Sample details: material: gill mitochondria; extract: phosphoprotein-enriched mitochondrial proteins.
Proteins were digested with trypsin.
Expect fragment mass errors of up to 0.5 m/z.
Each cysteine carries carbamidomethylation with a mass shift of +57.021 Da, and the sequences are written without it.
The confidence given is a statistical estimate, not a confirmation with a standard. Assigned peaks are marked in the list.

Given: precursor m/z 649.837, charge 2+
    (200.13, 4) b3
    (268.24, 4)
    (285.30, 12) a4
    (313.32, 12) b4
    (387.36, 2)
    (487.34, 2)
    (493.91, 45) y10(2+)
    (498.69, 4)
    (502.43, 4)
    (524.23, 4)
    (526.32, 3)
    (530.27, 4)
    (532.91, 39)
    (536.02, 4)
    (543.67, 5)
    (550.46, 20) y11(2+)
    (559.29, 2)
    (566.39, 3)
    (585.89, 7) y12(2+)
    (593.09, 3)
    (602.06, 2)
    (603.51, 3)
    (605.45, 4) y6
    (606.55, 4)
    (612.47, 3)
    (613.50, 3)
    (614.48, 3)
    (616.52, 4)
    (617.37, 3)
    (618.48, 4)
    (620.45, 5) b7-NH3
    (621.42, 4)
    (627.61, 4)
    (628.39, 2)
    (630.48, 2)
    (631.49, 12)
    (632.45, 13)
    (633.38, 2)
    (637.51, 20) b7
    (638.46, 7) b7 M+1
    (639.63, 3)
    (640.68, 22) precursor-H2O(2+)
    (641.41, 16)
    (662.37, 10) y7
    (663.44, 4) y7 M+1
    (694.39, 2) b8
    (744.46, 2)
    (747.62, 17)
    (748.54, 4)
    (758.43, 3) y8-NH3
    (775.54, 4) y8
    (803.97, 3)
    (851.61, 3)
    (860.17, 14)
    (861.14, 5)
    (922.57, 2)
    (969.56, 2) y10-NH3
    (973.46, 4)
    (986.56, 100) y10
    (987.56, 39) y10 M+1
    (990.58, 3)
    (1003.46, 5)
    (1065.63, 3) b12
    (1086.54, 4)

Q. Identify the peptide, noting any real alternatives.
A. GAALPNLGNDAASK
Match probability: 0.99
Next best: none close

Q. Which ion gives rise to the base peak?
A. Assignment for m/z 986.56: y10, i.e. the last 10 residues (PNLGNDAASK), charge 1+.

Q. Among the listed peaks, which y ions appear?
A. y6, y7, y8, y10, y11 and y12.

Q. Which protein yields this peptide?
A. Talin-1 (A0A8W8NQ89), residues 504 to 517; number of other genes with the same peptide: 2.